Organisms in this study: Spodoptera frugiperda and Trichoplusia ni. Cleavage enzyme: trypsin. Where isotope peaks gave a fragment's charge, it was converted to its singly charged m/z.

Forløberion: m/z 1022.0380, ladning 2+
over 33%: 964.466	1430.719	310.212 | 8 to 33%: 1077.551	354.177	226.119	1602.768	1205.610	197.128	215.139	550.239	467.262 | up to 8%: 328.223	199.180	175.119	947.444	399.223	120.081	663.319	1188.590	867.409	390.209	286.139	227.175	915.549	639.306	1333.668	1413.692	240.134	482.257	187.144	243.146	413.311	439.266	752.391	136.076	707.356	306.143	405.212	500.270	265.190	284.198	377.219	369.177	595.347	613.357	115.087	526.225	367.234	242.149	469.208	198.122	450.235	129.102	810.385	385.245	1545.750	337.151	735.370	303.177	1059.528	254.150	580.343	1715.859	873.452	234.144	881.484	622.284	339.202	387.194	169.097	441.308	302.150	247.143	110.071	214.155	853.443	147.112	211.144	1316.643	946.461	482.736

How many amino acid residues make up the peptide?
It contains 18 residues.

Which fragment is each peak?
175.12 → y1
303.18 → y2
390.21 → y3
550.24 → y4
663.32 → y5
810.39 → y6
867.41 → y7
964.47 → y8
1077.55 → y9
1205.61 → y10
1333.67 → y11
1430.72 → y12
1545.75 → y13
1602.77 → y14
1715.86 → y15
215.14 → b2
328.22 → b3
441.31 → b4
613.36 → b6
946.46 → y8-H2O
947.44 → y8-NH3
1188.59 → y10-NH3
1316.64 → y11-NH3
1413.69 → y12-NH3
707.36 → y12-NH3²⁺
197.13 → b2-H2O
310.21 → b3-H2O
595.35 → b6-H2O
187.14 → a2
413.31 → a4
198.12 → PQ-CO internal
199.18 → LI-CO internal
211.14 → LP internal
214.16 → QL-CO internal
226.12 → PQ internal
227.18 → LI internal
242.15 → QL internal
284.20 → LIG internal
286.14 → IGD internal
302.15 → PGF internal
339.20 → QLP internal
354.18 → PQQ internal
385.25 → TLIG internal
399.22 → LIGD internal
467.26 → PQQL internal
120.08 → F immonium

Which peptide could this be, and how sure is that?
LTLIGDPQQLPGFIC[+57.0215]SQR 99%

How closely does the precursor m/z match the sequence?
Against the calculated m/z of 1022.0382, the error is -0.2 ppm.

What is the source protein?
SFRICE_013339 (SFRICE_013339, A0A2H1WBV4, Spodoptera frugiperda), residues 1161 to 1178 (other genes whose proteins hold it: 1).

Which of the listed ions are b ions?
b2, b3, b4 and b6.

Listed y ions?
y1, y2, y3, y4, y5, y6, y7, y8, y9, y10, y11, y12, y13, y14 and y15.